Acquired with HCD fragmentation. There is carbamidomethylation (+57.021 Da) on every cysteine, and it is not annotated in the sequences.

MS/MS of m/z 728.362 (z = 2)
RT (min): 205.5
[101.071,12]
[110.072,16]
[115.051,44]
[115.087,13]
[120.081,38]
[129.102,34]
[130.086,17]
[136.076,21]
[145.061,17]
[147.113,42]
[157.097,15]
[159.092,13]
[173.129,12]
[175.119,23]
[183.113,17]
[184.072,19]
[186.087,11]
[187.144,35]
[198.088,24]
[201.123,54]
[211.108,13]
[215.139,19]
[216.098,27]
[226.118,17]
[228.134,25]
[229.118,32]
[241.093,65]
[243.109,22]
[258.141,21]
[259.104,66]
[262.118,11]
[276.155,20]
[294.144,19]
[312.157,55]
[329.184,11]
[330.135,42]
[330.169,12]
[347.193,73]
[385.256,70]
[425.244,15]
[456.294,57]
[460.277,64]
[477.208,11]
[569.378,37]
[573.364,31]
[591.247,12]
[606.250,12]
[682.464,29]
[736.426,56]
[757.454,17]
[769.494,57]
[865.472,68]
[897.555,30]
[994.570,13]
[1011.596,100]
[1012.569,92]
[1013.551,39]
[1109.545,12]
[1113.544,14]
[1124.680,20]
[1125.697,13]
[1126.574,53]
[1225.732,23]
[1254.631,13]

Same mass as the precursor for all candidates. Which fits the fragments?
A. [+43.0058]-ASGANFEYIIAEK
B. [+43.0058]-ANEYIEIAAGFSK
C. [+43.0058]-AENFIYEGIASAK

A: [+43.0058]-ASGANFEYIIAEK. Per candidate, the matched b and y ions number 14 for A, 2 for B and 2 for C.

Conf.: near certain
Ions assigned: y3 (347.193), y7 (865.472), b3 (259.104), b3-H2O (241.093), y4 (460.277), y6 (736.426), y9 (1126.574), b1 (115.051), y1 (147.113), b4 (330.135), F immonium (120.081), y1-H2O (129.102), y5 (573.364), SGA internal (216.098), SGA-H2O internal (198.088), GAN internal (243.109), Y immonium (136.076), y2-H2O (258.141), y2 (276.155), b2-H2O (184.072), y1-NH3 (130.086), SG internal (145.061), y11 (1254.631), b10 (1109.545), b6 (591.247), y3-NH3 (330.169), AN internal (186.087), y3-H2O (329.184), NF internal (262.118)